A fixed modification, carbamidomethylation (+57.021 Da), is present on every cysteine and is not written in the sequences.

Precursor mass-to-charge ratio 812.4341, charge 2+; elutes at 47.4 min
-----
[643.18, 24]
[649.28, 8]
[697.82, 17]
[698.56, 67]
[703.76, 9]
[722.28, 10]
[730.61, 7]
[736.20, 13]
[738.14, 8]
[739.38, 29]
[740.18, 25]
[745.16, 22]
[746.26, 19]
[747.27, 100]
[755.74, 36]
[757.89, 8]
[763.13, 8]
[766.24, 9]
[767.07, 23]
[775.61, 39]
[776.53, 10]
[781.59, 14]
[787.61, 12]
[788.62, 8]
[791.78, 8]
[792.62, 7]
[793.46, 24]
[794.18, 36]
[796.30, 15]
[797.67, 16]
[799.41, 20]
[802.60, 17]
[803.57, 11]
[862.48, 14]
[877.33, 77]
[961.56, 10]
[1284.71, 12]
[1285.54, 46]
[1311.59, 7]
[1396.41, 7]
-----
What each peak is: y11(2+) 643.18; y6 747.27; y13(2+) 755.74; y7 862.48; b8 877.33; y8 961.56; y11 1285.54; b12 1311.59; y12-NH3 1396.41
Plausible peptides:
  LPQPVQVDPVTHCK[+6.0201] - 99%
PTMs: a heavy SILAC label on K14
Theoretical neutral mass: 1622.8546 Da
Matched intensity: 38%
Backbone bonds with an ion: 6 of 13
Protein: Integrin beta-1 (Itgb1, P09055)
Residues: 679-692

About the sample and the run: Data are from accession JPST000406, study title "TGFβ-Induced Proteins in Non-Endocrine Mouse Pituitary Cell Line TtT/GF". Biological source: Mus musculus. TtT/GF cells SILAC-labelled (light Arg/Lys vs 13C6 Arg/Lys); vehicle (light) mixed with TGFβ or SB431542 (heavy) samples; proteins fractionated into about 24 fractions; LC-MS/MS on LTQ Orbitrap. Conditions of this sample: strain: TtT/GF; material: cultured cells; silac mix: vehicle (light) and TGFβ (heavy); fraction: fraction 15. Peptides were produced with trypsin as the protease. Source instrument: LTQ Orbitrap. Fragments were measured at unit resolution, so match them within 0.5 m/z.